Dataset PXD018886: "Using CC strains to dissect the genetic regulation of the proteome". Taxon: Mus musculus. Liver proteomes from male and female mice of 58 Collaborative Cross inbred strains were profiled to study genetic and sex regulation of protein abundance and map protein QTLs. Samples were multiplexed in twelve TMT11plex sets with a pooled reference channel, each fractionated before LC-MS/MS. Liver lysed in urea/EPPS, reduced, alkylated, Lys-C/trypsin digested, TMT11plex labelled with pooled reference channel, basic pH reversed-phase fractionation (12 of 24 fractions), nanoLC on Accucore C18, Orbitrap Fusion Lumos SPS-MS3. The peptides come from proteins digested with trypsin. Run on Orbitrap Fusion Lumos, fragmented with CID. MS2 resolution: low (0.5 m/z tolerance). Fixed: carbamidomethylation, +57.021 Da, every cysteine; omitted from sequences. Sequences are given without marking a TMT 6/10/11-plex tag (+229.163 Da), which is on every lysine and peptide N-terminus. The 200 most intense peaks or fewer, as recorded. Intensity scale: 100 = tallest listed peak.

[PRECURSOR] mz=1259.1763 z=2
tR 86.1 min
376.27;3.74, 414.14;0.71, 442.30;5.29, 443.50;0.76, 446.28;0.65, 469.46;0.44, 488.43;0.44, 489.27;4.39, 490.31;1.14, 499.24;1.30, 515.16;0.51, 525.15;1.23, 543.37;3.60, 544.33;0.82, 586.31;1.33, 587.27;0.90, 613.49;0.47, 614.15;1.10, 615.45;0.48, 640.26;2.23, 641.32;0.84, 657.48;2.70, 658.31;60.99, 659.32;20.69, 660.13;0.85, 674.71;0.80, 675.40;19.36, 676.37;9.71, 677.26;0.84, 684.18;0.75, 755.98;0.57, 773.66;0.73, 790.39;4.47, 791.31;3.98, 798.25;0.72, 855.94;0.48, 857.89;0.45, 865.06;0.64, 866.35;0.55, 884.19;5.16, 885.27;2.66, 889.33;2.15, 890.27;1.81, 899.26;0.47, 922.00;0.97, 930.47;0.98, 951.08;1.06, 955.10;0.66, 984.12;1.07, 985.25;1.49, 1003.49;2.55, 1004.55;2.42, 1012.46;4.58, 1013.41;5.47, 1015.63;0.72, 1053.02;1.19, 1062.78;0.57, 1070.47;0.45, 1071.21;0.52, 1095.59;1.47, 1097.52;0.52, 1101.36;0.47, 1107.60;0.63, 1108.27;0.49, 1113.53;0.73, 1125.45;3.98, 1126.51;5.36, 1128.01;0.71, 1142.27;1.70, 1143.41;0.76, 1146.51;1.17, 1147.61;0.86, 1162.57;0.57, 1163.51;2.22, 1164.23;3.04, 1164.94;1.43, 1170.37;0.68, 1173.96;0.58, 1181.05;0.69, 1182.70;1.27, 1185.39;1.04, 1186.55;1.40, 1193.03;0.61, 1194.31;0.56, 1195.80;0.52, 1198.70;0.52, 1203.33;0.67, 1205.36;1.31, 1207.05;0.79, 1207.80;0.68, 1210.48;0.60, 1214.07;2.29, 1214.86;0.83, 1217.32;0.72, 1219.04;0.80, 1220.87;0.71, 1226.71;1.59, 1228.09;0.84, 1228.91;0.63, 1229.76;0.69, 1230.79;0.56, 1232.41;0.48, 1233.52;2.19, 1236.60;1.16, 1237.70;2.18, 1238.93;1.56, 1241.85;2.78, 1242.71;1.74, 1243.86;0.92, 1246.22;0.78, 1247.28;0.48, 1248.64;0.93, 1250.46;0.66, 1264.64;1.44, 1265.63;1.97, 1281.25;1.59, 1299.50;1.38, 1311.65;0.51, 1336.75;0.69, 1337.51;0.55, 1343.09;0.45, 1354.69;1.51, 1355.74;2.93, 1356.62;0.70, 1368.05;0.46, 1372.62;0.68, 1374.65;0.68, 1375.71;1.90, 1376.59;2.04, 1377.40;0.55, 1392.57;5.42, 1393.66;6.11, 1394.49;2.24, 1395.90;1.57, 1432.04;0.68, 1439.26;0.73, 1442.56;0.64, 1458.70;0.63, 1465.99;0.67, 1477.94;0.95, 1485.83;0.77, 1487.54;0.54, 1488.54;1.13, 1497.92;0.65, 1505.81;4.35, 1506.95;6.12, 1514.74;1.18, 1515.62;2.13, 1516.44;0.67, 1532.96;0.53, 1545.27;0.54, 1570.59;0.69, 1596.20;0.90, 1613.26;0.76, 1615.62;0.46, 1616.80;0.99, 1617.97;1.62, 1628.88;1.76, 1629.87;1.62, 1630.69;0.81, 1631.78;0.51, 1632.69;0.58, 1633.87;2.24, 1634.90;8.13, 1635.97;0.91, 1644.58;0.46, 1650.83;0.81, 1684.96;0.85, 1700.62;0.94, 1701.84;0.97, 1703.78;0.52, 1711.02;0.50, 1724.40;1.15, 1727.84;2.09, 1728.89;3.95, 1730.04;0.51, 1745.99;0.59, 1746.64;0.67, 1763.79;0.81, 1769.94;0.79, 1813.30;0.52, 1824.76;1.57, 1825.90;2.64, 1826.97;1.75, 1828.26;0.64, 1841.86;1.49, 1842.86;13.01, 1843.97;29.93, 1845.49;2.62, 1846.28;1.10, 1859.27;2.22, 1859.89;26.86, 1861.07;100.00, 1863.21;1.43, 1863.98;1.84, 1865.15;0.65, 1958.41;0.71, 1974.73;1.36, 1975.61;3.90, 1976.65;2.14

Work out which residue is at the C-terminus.
Lysine [K].

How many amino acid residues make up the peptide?
The peptide is 17 residues long.

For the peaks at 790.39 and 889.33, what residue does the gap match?
The spacing comes out at 98.94. That corresponds to valine (V), residue mass 99.07.

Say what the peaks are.
658.31 is b4; 1859.89 is y13; 659.32 is b4 M+1; 675.40 is y3; 1842.86 is b14; 676.37 is y3 M+1; 1392.57 is y9; 442.30 is b2; 1012.46 is b7; 790.39 is y4; 489.27 is y2; 1505.81 is y10; 1125.45 is b8; 376.27 is y1; 543.37 is b3; 657.48 is y3-H2O; 1825.90 is b14-NH3; 1003.49 is y6; 1633.87 is y11; 640.26 is b4-H2O; 1163.51 is y7; 889.33 is y5; 1727.84 is b13; 1826.97 is b14-NH3 M+1; 490.31 is y2 M+1; 641.32 is b4-H2O M+1; 544.33 is b3 M+1

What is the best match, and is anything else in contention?
1) VITDPEQLQTCNVDWLK	secure, 99%

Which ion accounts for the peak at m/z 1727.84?
m/z 1727.84 is due to b13, that is, the first 13 residues (VITDPEQLQTCNV), charge 1+.